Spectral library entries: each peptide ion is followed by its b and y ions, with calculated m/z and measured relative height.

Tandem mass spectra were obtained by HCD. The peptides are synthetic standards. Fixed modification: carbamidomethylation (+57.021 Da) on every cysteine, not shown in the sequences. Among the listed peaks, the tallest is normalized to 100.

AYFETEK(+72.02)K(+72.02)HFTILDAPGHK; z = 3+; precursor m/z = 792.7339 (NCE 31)
147.113 [100] (y1+), 235.108 [35] (b2+),
255.145 [12] (y5++), 284.172 [11] (y2+),
312.659 [1] (y6++), 382.176 [9] (b3+),
438.246 [19] (y4+), 509.283 [20] (y5+),
612.266 [1] (b5+), 624.310 [7] (y6+),
718.388 [5] (y12++), 737.394 [10] (y7+),
818.446 [6] (y13++), 820.404 [1] (b12++),
850.478 [4] (y8+), 882.968 [3] (y14++),
933.491 [14] (y15++), 998.013 [7] (y16++),
1018.504 [1] (b16++), 1071.547 [10] (y17++),
1098.594 [3] (y10+), 1141.541 [1] (b8+),
1235.653 [6] (y11+), 1435.769 [1] (y12+)

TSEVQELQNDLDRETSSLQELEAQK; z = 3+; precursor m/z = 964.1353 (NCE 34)
147.113 [100] (y1+), 189.087 [20] (b2+),
275.171 [9] (y2+), 318.130 [41] (b3+),
346.208 [23] (y3+), 417.198 [13] (b4+),
475.251 [12] (y4+), 523.280 [9] (y9++),
588.335 [13] (y5+), 958.520 [7] (y8+),
1132.584 [10] (y10+)

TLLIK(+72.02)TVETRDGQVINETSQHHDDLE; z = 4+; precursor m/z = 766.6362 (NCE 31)
148.060 [14] (y1+), 215.139 [100] (b2+),
261.145 [8] (y2+), 328.223 [35] (b3+),
376.171 [2] (y3+), 441.307 [4] (b4+),
447.191 [2] (y7++), 490.707 [3] (y8++),
541.231 [9] (y9++), 605.752 [1] (y10++),
628.257 [18] (y5+), 641.423 [1] (b5+),
662.774 [4] (y11++), 719.316 [3] (y12++),
724.390 [2] (b19+++), 741.668 [7] (y19+++),
742.471 [3] (b6+), 764.422 [1] (b13++),
765.316 [7] (y6+), 767.076 [1] (b20+++),
768.850 [1] (y13++), 808.374 [6] (y21+++),
858.449 [2] (b22+++), 861.390 [3] (y15++),
875.079 [17] (y22+++), 912.774 [3] (y23+++),
927.520 [2] (b16++), 950.469 [6] (y24+++),
980.407 [9] (y8+), 1047.478 [5] (y18++),
1071.630 [1] (b9+), 1081.454 [5] (y9+),
1111.999 [12] (y19++), 1161.533 [5] (y20++),
1210.497 [11] (y10+), 1212.057 [25] (y21++),
1312.115 [8] (y22++), 1324.540 [13] (y11+),
1399.779 [1] (b12+), 1437.624 [6] (y12+)

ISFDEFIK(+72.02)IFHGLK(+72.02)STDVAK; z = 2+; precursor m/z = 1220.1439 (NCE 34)
147.113 [40] (y1+), 201.123 [33] (b2+),
218.150 [93] (y2+), 463.219 [44] (b4+),
739.330 [93] (b6+), 990.547 [100] (y9+),
1127.605 [65] (y10+), 1274.674 [93] (y11+),
1587.874 [69] (y13+)

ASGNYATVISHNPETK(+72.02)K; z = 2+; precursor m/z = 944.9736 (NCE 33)
147.113 [17] (y1+), 159.076 [13] (b2+),
330.141 [29] (b4+), 347.229 [35] (y2+),
448.277 [30] (y3+), 493.204 [33] (b5+),
564.241 [7] (b6+), 612.833 [3] (y10++),
663.357 [8] (y11++), 665.289 [7] (b7+),
674.372 [96] (y5+), 698.875 [7] (y12++),
764.357 [7] (b8+), 780.407 [9] (y13++),
788.415 [45] (y6+), 837.428 [4] (y14++),
865.939 [10] (y15++), 877.441 [5] (b9+),
925.474 [30] (y7+), 1012.506 [100] (y8+),
1101.532 [5] (b11+), 1125.590 [86] (y9+),
1215.575 [17] (b12+), 1224.658 [39] (y10+),
1325.706 [73] (y11+), 1396.743 [55] (y12+),
1441.671 [5] (b14+), 1542.718 [6] (b15+),
1559.806 [14] (y13+)

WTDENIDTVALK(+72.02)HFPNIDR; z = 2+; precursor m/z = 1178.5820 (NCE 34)
175.119 [72] (y1+), 403.161 [15] (b3+),
532.204 [14] (b4+), 614.326 [100] (y5+),
761.394 [51] (y6+), 898.453 [64] (y7+),
1098.569 [60] (y8+), 1211.653 [33] (y9+),
1282.690 [68] (y10+), 1381.759 [21] (y11+),
1482.806 [29] (y12+), 1597.833 [40] (y13+)

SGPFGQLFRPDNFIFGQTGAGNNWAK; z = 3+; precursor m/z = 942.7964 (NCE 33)
147.113 [37] (y1+), 218.150 [22] (y2+),
242.114 [60] (b3+), 389.182 [17] (b4+),
404.229 [25] (y3+), 446.203 [38] (b5+),
518.272 [19] (y4+), 574.262 [34] (b6+),
658.823 [29] (b12++), 687.346 [16] (b7+),
689.337 [49] (y6+), 732.357 [43] (b13++),
817.395 [31] (y8+), 834.414 [12] (b8+),
990.516 [100] (b9+), 1070.522 [31] (y19++),
1127.064 [21] (y20++), 1191.093 [15] (y21++),
1202.595 [31] (b11+), 1219.604 [51] (y22++),
1293.138 [20] (y23++), 1316.638 [42] (b12+),
1463.707 [30] (b13+)